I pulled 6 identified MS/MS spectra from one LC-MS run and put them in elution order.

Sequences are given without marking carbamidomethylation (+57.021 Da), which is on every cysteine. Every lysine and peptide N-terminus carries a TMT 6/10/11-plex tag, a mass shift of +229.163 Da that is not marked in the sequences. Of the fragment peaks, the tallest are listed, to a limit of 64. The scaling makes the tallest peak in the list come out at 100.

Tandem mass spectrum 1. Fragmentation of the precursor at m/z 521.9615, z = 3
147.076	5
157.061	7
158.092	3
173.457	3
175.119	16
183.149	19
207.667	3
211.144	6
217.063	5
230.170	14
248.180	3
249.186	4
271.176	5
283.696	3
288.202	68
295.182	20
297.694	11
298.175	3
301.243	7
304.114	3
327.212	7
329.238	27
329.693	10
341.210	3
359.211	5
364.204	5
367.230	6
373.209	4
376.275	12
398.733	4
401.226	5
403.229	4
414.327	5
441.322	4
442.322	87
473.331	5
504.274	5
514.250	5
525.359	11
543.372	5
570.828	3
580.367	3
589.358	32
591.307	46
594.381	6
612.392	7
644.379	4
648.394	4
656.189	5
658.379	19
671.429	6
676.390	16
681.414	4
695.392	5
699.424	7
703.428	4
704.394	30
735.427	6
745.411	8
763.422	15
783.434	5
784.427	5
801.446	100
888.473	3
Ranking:
1. VIM[Oxidation]SSPLSTDLR, probability 0.90
Explained peaks:
y1: 175.119
y2: 288.202
y3: 403.229
y4: 504.274
y5: 591.307
y6: 704.394
y7: 801.446
y7^2: 401.226
y8: 888.473
b1: 329.238
b2: 442.322
b3: 589.358
b4: 676.390
b5: 763.422
y1-17: 158.092
y2-17: 271.176
y7-18: 783.434
b3-64: 525.359
b4-64: 612.392
b4-18: 658.379
b5-64: 699.424
b5-18: 745.411
a1: 301.243
a2: 414.327
a4: 648.394
a5: 735.427
int PL-28: 183.149
int PL: 211.144
int SPL: 298.175
int STD: 304.114
int PLSTD: 514.250
whole tag: 230.170

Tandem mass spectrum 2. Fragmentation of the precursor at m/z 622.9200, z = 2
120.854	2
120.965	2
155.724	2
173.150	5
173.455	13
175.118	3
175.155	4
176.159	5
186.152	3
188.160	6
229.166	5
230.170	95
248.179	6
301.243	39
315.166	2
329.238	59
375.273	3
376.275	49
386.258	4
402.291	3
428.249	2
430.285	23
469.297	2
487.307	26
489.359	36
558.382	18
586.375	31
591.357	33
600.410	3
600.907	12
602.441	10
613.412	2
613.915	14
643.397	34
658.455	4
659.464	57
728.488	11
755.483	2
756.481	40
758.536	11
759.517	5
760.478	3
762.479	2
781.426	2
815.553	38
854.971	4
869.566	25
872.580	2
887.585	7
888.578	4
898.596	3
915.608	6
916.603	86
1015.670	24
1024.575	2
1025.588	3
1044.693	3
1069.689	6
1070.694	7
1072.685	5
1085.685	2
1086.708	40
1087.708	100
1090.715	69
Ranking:
1. VTGVGILK, probability 0.99
Explained peaks:
y1: 376.275
y2: 489.359
y3: 602.441
y4: 659.464
y5: 758.536
y6: 815.553
y7: 916.603
b1: 329.238
b2: 430.285
b3: 487.307
b4: 586.375
b5: 643.397
b6: 756.481
b7: 869.566
y7-18: 898.596
b3-18: 469.297
a1: 301.243
a2: 402.291
a4: 558.382
a6: 728.488
p-18^2: 613.915
int TGVG: 315.166
whole tag: 230.170

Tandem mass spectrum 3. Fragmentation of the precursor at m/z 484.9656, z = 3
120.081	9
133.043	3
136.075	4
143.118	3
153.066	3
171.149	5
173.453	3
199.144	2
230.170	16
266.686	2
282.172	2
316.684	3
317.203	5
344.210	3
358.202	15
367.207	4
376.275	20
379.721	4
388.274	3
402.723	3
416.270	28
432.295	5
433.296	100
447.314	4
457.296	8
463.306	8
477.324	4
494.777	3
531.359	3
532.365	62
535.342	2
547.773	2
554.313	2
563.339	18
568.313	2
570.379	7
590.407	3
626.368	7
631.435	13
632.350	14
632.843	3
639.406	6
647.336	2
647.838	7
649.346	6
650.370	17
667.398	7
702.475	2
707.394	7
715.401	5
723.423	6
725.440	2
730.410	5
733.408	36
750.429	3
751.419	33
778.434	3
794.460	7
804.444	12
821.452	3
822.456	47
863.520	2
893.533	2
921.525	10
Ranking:
1. SVFSTAVVGK, probability 0.99
Explained peaks:
y1: 376.275
y2: 433.296
y3: 532.365
y3^2: 266.686
y4: 631.435
y5: 702.475
b1: 317.203
b2: 416.270
b3: 563.339
b4: 650.370
b5: 751.419
b6: 822.456
b7: 921.525
b5-18: 733.408
b6-18: 804.444
a2: 388.274
a3: 535.342
a5: 723.423
a6: 794.460
a7: 893.533
int VV-28: 171.149
int VV: 199.144
imm F: 120.081
whole tag: 230.170
Looks chimeric with: NLICVYSK (3+), giving b2 457.296, y2 463.306, b3 570.379, y3 626.368, y4 725.440, b4 730.410

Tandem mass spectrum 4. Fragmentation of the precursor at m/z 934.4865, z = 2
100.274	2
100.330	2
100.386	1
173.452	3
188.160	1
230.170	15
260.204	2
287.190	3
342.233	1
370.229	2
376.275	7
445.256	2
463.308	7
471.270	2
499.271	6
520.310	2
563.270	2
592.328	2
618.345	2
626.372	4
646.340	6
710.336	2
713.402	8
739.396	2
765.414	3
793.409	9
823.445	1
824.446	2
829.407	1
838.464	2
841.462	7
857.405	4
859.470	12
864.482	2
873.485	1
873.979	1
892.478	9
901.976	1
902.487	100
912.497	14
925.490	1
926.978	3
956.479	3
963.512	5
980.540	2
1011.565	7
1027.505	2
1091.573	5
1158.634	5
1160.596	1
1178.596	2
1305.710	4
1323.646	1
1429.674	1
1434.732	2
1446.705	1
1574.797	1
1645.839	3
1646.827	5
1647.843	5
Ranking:
1. GM[Oxidation]EFFVAQSYSK, probability 0.99
Explained peaks:
y1: 376.275
y2: 463.308
y3: 626.372
y4: 713.402
y5: 841.462
y6: 912.497
y7: 1011.565
y8: 1158.634
y9: 1305.710
y10: 1434.732
b1: 287.190
b3: 563.270
b4: 710.336
b5: 857.405
b6: 956.479
b7: 1027.505
y5-18: 823.445
b2-64: 370.229
b3-64: 499.271
b4-64: 646.340
b5-64: 793.409
b6-64: 892.478
b7-64: 963.512
b8-64: 1091.573
b9-64: 1178.596
a5: 829.407
p-64^2: 902.487
p-18^2: 925.490
whole tag: 230.170

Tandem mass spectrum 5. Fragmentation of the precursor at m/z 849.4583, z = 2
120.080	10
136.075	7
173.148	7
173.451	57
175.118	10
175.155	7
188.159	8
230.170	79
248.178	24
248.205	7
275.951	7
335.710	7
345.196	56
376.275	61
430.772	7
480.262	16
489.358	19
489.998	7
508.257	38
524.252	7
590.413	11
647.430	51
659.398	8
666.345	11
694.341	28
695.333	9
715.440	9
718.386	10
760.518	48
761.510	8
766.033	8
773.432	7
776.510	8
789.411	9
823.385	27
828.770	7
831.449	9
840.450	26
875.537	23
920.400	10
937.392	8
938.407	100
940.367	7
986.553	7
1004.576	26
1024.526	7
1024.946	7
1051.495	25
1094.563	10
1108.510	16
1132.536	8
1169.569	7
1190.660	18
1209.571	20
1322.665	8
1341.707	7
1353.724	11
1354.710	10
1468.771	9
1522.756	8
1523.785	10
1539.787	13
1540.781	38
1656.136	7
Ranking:
1. DYWEDIGTIK, probability 0.99
Explained peaks:
y1: 376.275
y2: 489.358
y3: 590.413
y4: 647.430
y5: 760.518
y6: 875.537
y7: 1004.576
y8: 1190.660
y9: 1353.724
b1: 345.196
b2: 508.257
b3: 694.341
b4: 823.385
b5: 938.407
b6: 1051.495
b7: 1108.510
b8: 1209.571
b9: 1322.665
y7-18: 986.553
b5-18: 920.400
a2: 480.262
a3: 666.345
p-18^2: 840.450
imm Y: 136.075
whole tag: 230.170

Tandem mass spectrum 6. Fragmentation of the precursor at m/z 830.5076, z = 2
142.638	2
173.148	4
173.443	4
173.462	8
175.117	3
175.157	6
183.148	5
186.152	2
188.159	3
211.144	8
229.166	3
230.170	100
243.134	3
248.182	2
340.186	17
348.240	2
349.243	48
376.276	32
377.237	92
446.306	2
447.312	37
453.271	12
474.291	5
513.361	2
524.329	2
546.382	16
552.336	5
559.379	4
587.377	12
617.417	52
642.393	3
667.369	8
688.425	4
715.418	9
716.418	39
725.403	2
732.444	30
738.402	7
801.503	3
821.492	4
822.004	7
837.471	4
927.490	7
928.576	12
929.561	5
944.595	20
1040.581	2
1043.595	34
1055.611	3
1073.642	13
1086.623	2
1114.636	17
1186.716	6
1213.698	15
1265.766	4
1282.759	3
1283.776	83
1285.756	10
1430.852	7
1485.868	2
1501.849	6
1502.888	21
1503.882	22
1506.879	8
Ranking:
1. FPLEIVDAVAK, probability 0.99
Explained peaks:
y1: 376.276
y2: 447.312
y3: 546.382
y4: 617.417
y5: 732.444
y7: 944.595
y8: 1073.642
y9: 1186.716
y10: 1283.776
y10^2: 642.393
b1: 377.237
b2: 474.291
b3: 587.377
b4: 716.418
b6: 928.576
b7: 1043.595
b8: 1114.636
b9: 1213.698
y5-17: 715.418
y10-18: 1265.766
a1: 349.243
a3: 559.379
a4: 688.425
p-18^2: 821.492
p-17^2: 822.004
int PL-28: 183.148
int PL: 211.144
int LE: 243.134
int PLE: 340.186
int PLEI: 453.271
int PLEIV: 552.336
int PLEIVD: 667.369
whole tag: 230.170

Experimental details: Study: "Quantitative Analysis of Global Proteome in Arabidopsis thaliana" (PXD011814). Species: Arabidopsis thaliana. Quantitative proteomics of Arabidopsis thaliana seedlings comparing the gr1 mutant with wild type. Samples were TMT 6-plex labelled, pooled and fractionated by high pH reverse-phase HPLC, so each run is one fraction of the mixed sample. The peptides come from proteins digested with trypsin. Acquisition details: instrument Q Exactive, fragmentation HCD.